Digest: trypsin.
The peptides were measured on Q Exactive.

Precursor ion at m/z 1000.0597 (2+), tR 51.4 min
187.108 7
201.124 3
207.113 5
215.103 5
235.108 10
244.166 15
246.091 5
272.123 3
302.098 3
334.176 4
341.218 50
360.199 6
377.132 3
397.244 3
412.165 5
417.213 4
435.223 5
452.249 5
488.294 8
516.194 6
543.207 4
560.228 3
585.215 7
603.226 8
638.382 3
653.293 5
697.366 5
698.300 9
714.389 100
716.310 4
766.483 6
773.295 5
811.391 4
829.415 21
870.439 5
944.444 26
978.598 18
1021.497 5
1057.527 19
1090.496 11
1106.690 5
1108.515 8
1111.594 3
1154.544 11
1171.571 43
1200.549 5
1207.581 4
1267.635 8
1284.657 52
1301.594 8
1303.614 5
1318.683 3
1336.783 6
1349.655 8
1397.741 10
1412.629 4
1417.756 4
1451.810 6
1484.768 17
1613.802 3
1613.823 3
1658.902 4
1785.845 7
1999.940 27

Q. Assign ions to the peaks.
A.
- 341.218: y3
- 978.598: y9
- 244.166: y2
- 235.108: b2
- 1451.810: y13
- 1336.783: y12
- 1106.690: y10
- 435.223: b4
- 452.249: y4-NH3
- 207.113: a2
- 417.213: b4-H2O
- 1417.756: b13
- 1658.902: b15
- 334.176: b3
- 397.244: internal-PSIV
- 1318.683: b12

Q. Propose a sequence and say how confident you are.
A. YAVTLDTEKPSIVIQPPK
Confidence: confident, 99%
Looks chimeric with: DVGDESILNIDDPEKANR (2+, m/z 1000.48): b2 215.103, b3 272.123, y3 360.199, y4 488.294, b5 516.194, b6 603.226, y6 714.389, b7 716.310, y7 829.415, y8 944.444, y9 1057.527, y10 1171.571, y11 1284.657, y12 1397.741, y13 1484.768, y14 1613.802